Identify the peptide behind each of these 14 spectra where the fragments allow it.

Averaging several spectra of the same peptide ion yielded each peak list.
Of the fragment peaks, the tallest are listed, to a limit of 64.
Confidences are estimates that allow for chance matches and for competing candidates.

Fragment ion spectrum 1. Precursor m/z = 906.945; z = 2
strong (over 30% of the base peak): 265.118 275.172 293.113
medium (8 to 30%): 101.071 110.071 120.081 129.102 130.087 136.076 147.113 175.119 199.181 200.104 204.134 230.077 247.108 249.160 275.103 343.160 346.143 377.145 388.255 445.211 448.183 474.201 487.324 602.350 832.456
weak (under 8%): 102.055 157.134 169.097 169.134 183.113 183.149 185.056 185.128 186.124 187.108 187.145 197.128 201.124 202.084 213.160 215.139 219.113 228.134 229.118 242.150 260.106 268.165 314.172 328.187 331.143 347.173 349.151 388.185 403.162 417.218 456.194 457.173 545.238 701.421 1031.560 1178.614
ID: EYIN(+0.98)NFAQMVDVLAGK
Confidence: 50%
Alternatives: EYINN(+0.98)FAQMVDVLAGK (prob. 45%)
Assigned peaks, taking the likeliest candidate:
a2: 265.118
b2: 293.113
y3: 275.172
imm. F: 120.081
imm. Y: 136.076
y2: 204.134
y1-18: 129.102
y4: 388.255
y1: 147.113
int. N(+0.98)N: 230.077
b2-18: 275.103
y6: 602.350
y1-17: 130.087
int. N(+0.98)NF: 377.145
y5: 487.324
imm. Q: 101.071
int. AQ: 200.104
int. MVD: 346.143
int. IN(+0.98)N: 343.160
y8: 832.456
int. QMVD: 474.201
int. N(+0.98)NFA: 448.183
int. MVDV: 445.211
int. FAQ: 347.173
int. IN(+0.98): 229.118
y7: 701.421
y10: 1031.560
int. DVL: 328.187
int. AQM: 331.143
int. VDV: 314.172
int. IN(+0.98)-28: 201.124
y2-18: 186.124
int. LAG: 242.150
int. N(+0.98)N-28: 202.084
int. LA: 185.128
a1: 102.055
int. QM: 260.106
b3-18: 388.185
int. LA-28: 157.134
y2-17: 187.108
y11: 1178.614
int. FA: 219.113
int. VL: 213.160

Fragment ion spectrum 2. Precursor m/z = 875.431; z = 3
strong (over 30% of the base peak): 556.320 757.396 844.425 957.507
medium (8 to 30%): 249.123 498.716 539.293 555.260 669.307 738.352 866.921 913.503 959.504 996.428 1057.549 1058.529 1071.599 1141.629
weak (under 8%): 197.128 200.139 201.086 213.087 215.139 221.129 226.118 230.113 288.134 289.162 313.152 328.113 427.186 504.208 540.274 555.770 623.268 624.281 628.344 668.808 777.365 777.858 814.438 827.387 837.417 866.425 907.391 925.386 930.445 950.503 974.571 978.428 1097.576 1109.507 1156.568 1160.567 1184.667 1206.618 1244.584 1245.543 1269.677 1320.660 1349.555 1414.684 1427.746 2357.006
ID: FTGSETSSQALSSAQ(+0.98)AIISSNPGLNR
Confidence: 90%
Assigned peaks:
y9: 957.507
y8: 844.425
y5: 556.320
y7: 757.396
y11: 1141.629
b10: 996.428
y5-17: 539.293
b2: 249.123
b11: 1109.507
a2: 221.129
b6: 623.268
b3-18: 288.134
int. AQ(+0.98): 201.086
y2: 289.162
b5-18: 504.208
b9: 925.386

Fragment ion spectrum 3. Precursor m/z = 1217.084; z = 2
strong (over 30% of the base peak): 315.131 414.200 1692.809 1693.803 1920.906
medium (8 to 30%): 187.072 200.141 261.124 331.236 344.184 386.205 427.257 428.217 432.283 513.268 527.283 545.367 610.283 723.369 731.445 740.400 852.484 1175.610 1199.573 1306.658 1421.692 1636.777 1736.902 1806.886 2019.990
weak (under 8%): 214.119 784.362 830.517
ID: GEQVVNIGSQDMN(+0.98)DDVWLTLAK
Confidence: 99%
Assigned peaks:
y15: 1693.803
b3: 315.131
b4: 414.200
y17: 1920.906
y6: 731.445
y4: 432.283
y12: 1421.692
y16: 1806.886
b7-17: 723.369
y14: 1636.777
b5: 513.268
b7: 740.400
y11: 1306.658
b6-17: 610.283
y2-18: 200.141
a4: 386.205
y3: 331.236
y10: 1175.610
y18: 2019.990
b2: 187.072
y5: 545.367
int. VN: 214.119
y7: 830.517

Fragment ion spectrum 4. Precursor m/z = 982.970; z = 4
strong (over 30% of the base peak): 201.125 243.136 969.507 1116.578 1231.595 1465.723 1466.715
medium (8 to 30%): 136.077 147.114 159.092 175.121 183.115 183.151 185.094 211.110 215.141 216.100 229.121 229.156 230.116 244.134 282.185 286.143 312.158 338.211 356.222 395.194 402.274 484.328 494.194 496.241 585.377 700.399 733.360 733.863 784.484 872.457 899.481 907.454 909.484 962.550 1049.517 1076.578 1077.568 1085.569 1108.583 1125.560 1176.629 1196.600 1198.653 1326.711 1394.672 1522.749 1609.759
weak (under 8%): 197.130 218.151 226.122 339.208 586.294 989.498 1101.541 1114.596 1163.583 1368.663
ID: EVTTTPLAADDWKGVEPIYETM(+15.99)PGWSESTFGVKDR
Confidence: 60%
Alternatives: other (prob. 40%)
Assigned peaks:
y13 iso1: 1466.715
y13: 1465.723
a2: 201.125
y1: 175.121
y13^2+ iso1: 733.863
imm. Y: 136.077
y10: 1125.560
imm. W: 159.092
y13^2+: 733.360
b2: 229.121
b3-18: 312.158
y8: 909.484
int. PLA: 282.185
int. GVE: 286.143
b2-18: 211.110
y12: 1368.663

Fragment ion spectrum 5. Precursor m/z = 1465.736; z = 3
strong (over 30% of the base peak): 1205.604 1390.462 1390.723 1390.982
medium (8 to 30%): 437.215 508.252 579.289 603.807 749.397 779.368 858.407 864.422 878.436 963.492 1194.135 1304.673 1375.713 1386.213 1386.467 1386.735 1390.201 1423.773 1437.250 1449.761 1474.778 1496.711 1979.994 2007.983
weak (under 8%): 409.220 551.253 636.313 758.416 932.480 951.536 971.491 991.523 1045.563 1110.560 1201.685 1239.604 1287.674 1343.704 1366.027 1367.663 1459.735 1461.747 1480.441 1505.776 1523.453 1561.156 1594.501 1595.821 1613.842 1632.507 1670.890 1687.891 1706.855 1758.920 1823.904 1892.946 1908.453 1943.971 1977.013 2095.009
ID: GEIHAAGLDVFEQEPLSVDSPLLSMAN(+0.98)VVAVPHIGSATHETR
Confidence: 99%
Assigned peaks:
y11: 1205.604
b14: 1496.711
y13: 1375.713
y8: 858.407
y14: 1474.778
b5: 508.252
b4: 437.215
b6: 579.289
y12: 1304.673
b10: 963.492
b9: 864.422
y38^2+: 1979.994
b19: 2007.983
b8: 749.397
y9: 971.491
b13: 1367.663
y34^2+: 1823.904
b11: 1110.560
y29-18^2+: 1505.776
b12: 1239.604
b16: 1706.855
a4: 409.220
prec-18^3+: 1459.735
b7: 636.313
b20: 2095.009
y39^3+: 1366.027
b31^2+: 1595.821
b18: 1892.946

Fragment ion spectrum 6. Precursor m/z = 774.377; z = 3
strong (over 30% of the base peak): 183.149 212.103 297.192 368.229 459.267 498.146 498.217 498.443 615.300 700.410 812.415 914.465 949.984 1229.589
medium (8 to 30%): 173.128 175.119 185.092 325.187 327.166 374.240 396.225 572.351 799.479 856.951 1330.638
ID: GGPLADGIVITPSH(+79.97)NPPEDGGIK
Confidence: 60%
Alternatives: other (prob. 40%)
Assigned peaks:
y8: 812.415
b3: 212.103
a4: 297.192
a5: 368.229
y4: 374.240
b5: 396.225
b4: 325.187

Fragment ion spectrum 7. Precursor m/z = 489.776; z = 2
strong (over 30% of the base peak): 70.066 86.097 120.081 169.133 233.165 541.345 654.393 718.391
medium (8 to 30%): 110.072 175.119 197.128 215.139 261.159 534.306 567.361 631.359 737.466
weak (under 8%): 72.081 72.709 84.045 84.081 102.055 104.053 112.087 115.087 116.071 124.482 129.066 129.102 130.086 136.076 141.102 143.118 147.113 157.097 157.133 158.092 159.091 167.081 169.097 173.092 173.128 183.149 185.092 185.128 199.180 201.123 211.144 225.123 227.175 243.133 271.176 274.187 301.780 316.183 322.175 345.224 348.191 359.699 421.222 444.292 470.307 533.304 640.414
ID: FISPLM(+15.99)VR
Confidence: 99%
Assigned peaks:
a2: 233.165
imm. F: 120.081
imm. L/I: 86.097
y6-64: 654.393
imm. P: 70.066
y6: 718.391
b2: 261.159
y1: 175.119
y5: 631.359
y5-64: 567.361
y4: 534.306
y5^2+: 316.183
imm. V: 72.081
int. PL-28: 183.149
int. SP-28: 157.097
int. IS: 201.123
y3: 421.222
y1-17: 158.092
b3: 348.191
int. PL: 211.144
int. SP: 185.092
y2: 274.187
int. IS-28: 173.128
y4-64: 470.307
y6^2+: 359.699
imm. R-17: 112.087
imm. M: 104.053
int. SP-18: 167.081

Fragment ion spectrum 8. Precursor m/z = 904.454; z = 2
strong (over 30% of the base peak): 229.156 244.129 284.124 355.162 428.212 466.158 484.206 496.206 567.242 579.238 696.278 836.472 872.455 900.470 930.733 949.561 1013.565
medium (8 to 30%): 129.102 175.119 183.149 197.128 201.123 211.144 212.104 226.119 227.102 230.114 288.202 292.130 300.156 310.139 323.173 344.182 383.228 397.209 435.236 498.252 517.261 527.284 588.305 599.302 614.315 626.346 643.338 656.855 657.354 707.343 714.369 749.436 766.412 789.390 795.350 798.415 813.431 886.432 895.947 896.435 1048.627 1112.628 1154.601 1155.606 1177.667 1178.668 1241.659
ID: E(-18.01)TPADAEVISHQLM(+15.99)LR
Confidence: 99%
Assigned peaks:
int. PAD: 284.124
y7: 900.470
b5: 496.206
y8: 1013.565
b6: 567.242
y8-64: 949.561
prec-64^2+: 872.455
y7-64: 836.472
int. PADAE: 484.206
b7: 696.278
int. PADA: 355.162
y6: 813.431
y1: 175.119
y9: 1112.628
y9-64: 1048.627
y10: 1241.659
y14^2+: 798.415
b3: 310.139
y14-64^2+: 766.412
y11^2+ iso1: 657.354
b8: 795.350
y10-64 iso1: 1178.668
y11^2+: 656.855
y10-64: 1177.667
y3: 435.236
y12^2+: 714.369
y2: 288.202
int. AEV: 300.156
prec-17^2+: 895.947
prec-17^2+ iso1: 896.435
b3-18: 292.130
y6-64: 749.436

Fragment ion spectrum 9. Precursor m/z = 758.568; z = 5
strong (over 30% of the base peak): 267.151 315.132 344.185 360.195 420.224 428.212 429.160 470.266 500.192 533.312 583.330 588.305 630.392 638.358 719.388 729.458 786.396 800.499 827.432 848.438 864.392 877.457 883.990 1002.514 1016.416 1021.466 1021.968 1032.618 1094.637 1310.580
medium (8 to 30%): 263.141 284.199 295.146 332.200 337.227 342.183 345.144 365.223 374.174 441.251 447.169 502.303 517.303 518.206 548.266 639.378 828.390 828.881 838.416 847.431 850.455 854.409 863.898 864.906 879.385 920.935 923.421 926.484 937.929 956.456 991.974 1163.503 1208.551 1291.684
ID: FFIN(+0.98)GIRDN(+0.98)TISEGQIAALAMTIFFHDMTMPER
Confidence: 60%
Alternatives: other (prob. 40%)
Assigned peaks:
y14^2+ iso1: 864.392
y10: 1310.580
a2: 267.151
y13^2+: 828.390
y13^2+ iso1: 828.881
y14^2+ iso2: 864.906
y14^2+: 863.898
b2: 295.146
y9: 1163.503
y7: 879.385

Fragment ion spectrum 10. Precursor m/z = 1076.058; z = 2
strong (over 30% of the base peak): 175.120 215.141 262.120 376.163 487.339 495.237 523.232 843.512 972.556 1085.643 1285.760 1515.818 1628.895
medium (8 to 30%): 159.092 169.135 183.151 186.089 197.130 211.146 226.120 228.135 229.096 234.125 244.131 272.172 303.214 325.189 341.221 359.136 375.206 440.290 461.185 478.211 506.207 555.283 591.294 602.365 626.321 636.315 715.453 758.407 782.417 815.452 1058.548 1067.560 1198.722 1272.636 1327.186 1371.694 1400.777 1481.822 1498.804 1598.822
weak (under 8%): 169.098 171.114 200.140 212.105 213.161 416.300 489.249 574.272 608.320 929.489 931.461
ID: FNNFIN(+0.98)DSLLEGAIDALKR
Confidence: 99%
Assigned peaks:
y14: 1515.818
b2: 262.120
b3: 376.163
y8: 843.512
y1: 175.120
y4: 487.339
b4: 523.232
y9: 972.556
y12: 1285.760
y10: 1085.643
y15: 1628.895
a4: 495.237
y13: 1400.777
y11: 1198.722
prec-17^2+: 1067.560
y5: 602.365
a2: 234.125
b5: 636.315
y14-17: 1498.804
b3-17: 359.136
y2: 303.214
y6: 715.453
int. NN: 229.096
y14^2+: 758.407
int. NFI: 375.206
b4-17: 506.207
int. NNFI: 489.249
a5: 608.320
y3: 416.300

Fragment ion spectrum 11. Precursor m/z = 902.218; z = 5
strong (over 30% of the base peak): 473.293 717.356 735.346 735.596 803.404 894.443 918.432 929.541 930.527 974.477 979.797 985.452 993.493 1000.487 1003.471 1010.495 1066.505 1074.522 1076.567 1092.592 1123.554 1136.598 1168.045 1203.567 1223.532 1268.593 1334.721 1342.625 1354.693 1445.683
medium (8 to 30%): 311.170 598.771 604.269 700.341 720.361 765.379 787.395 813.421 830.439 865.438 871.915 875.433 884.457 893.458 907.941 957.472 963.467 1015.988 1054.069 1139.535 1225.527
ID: FFHMM(+15.99)LDEGVYLAPSAFEAGFMSVAHSMEDINNTIDAARR
Confidence: 45%
Alternatives: FFHM(+15.99)MLDEGVYLAPSAFEAGFMSVAHSMEDINNTIDAARR (prob. 45%)
Assigned peaks, taking the likeliest candidate:
y27^3+: 979.797
y22^2+: 1203.567
b10: 1223.532
y21^2+: 1168.045
y28^3+: 1003.471
y18^2+: 1000.487
y4: 473.293
y25^3+: 918.432
y14^2+: 803.404
y20^2+: 1139.535
y15^2+: 871.915

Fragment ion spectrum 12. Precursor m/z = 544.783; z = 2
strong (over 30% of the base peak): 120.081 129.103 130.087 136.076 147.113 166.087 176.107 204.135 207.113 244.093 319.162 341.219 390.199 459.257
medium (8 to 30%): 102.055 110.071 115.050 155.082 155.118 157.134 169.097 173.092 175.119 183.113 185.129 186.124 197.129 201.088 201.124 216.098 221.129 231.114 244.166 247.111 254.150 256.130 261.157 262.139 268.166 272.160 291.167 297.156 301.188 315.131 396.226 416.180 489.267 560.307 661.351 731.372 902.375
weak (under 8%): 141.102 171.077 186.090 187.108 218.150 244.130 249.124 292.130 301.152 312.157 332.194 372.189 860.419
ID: GGEALTAVAN(+0.98)GK
Confidence: 99%
Assigned peaks:
y1-18: 129.103
y1: 147.113
y2: 204.135
b3: 244.093
y1-17: 130.087
y3: 319.162
y4: 390.199
imm. E: 102.055
a3: 216.098
b2: 115.050
y7: 661.351
b4: 315.131
int. TAV: 272.160
y2-18: 186.124
y5: 489.267
y6: 560.307
int. TAV-18: 254.150
y4-18: 372.189
y2-17: 187.108
y3-18: 301.152

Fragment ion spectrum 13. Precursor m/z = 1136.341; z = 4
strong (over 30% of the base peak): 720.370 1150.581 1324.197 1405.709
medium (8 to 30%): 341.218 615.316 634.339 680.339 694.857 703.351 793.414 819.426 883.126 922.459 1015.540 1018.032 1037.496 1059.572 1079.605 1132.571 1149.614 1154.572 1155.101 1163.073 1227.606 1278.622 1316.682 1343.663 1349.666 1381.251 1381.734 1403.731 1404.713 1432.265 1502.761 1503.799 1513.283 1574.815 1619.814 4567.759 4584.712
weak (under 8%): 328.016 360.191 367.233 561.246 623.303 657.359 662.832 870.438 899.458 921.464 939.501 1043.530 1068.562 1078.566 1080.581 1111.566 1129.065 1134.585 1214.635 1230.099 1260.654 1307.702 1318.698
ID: GEATAHLIEDIPTGIYTIPEISSVGKTEQQLTAMKVPYEVGR
Confidence: 90%
Assigned peaks:
y24^2+: 1324.197
b11: 1150.581
y6: 720.370
b14: 1405.709
b10: 1037.496
b14^2+: 703.351
y24^3+: 883.126
y27-18^2+: 1503.799
y21^2+: 1154.572
y7: 819.426
b11-18: 1132.571
y14: 1619.814
b12-18^2+: 615.316
b7: 680.339
b39^3+: 1404.713
b8: 793.414
y10: 1149.614
y18^2+: 1018.032
b9: 922.459
y9: 1078.566
b18-18^2+: 939.501
y9^3+: 360.191
y5: 623.303

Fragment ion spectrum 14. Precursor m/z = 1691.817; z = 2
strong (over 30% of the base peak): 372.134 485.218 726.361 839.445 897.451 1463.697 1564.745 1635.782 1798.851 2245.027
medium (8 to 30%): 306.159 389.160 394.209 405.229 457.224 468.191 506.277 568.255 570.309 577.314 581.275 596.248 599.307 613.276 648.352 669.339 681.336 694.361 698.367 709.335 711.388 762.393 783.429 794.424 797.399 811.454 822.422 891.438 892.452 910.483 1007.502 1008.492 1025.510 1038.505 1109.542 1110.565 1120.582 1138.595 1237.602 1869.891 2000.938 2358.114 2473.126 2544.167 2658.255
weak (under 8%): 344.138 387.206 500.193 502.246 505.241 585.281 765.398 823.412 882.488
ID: GAPNC(+57.02)LLLADLPFMAYATPEQAFENAATVMR
Confidence: 99%
Assigned peaks:
y13: 1463.697
y20: 2245.027
int. PNC(+57.02)L: 485.218
int. PNC(+57.02): 372.134
y14: 1564.745
y15: 1635.782
b7: 726.361
b8: 839.445
y16: 1798.851
b11: 1138.595
y17: 1869.891
int. PNC(+57.02)LLL: 711.388
b10: 1025.510
b9: 910.483
y7: 762.393
y21: 2358.114
b6: 613.276
y9: 1038.505
a7: 698.367
y10: 1109.542
b7-17: 709.335
y4: 506.277
y5: 577.314
y2: 306.159
y11: 1237.602
y8: 891.438
a8: 811.454
b11-18: 1120.582
b8-17: 822.422
y6: 648.352
b10-18: 1007.502
y18: 2000.938
b6-17: 596.248
y8 iso1: 892.452
b10-17: 1008.492
y3: 405.229
int. C(+57.02)LL: 387.206
b5: 500.193
a6: 585.281
b8-17 iso1: 823.412
a9: 882.488

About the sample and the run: Source species: Escherichia coli. How were the ions fragmented? By HCD.